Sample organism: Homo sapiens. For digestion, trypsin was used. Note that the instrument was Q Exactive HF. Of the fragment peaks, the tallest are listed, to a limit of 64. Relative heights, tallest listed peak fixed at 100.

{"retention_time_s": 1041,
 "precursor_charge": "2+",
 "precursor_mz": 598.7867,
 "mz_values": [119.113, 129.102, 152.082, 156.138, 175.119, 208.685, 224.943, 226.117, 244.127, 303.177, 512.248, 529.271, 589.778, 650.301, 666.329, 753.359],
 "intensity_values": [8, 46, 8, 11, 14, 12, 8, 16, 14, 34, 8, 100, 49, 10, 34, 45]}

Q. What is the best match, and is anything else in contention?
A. EADKSHPEQR
Conf.: 99%
Lower-ranked matches: none in contention

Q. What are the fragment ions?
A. 175.119: y1, 303.177: y2, 529.271: y4, 666.329: y5, 753.359: y6, 512.248: y4-NH3, 589.778: parent-H2O^2, 244.127: int. DK